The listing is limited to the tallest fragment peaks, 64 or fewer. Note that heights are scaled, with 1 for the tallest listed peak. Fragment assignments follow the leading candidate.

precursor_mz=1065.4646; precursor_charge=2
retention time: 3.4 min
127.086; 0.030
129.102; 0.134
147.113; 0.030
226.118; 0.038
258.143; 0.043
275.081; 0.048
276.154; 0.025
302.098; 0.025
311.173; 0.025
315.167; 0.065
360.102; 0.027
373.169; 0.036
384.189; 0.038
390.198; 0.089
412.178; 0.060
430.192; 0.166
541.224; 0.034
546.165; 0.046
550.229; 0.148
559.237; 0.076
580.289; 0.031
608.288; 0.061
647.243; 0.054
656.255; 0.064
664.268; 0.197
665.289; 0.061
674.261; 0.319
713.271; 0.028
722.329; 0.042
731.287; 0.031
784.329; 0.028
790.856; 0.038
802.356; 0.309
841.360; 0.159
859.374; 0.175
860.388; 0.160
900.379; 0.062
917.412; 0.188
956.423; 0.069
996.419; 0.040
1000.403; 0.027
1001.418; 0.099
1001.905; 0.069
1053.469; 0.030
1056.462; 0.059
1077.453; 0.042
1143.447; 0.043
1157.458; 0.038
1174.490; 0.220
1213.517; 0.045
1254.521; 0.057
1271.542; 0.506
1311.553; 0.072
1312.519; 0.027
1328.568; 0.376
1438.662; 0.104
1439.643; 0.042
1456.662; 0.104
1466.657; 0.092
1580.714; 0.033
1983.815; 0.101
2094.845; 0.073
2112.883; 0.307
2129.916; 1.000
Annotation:
ion	m/z
y(1)	147.113
y(2)	276.154
y(3)	390.198
y(4)	550.229
y(5)	664.268
y(7)	860.388
y(8)	917.412
y(9)	1077.453
y(10)	1174.490
y(11)	1271.542
y(12)	1328.568
y(13)	1456.662
y(18)++	1001.418
b(3)	315.167
b(4)	430.192
b(5)	559.237
b(6)	674.261
b(7)	802.356
b(8)	859.374
b(9)	956.423
b(10)	1053.469
b(11)	1213.517
b(14)	1466.657
b(15)	1580.714
b(15)++	790.856
b(18)	1983.815
y(1)-H2O	129.102
y(2)-H2O	258.143
y(3)-NH3	373.169
y(5)-NH3	647.243
y(8)-NH3	900.379
y(10)-NH3	1157.458
y(11)-NH3	1254.521
y(12)-NH3	1311.553
y(13)-H2O	1438.662
y(13)-NH3	1439.643
b(4)-H2O	412.178
b(5)-H2O	541.224
b(6)-H2O	656.255
b(8)-H2O	841.360
precursor-H2O++	1056.462
precursor	2129.916
NC(cam) internal	275.081
GED internal	302.098
PVN internal	311.173
DED internal	360.102
PPC(cam)GPV internal	608.288
Best candidate: KGEDEDKGPPC(cam)GPVNC(cam)NEK
Conf.: confident
Alternatives: -
Mods: carbamidomethylation on C11 and carbamidomethylation on C16; Precursor error: -0.3 ppm; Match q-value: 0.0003; Neutral mass: 2128.915 Da; Order not fixed by the main ion series: G2-E3, P13-V14

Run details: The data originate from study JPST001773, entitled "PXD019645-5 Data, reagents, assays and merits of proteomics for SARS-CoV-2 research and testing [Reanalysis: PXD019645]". Proteins were proteolysed with trypsin. Acquisition was done on Orbitrap Fusion Lumos.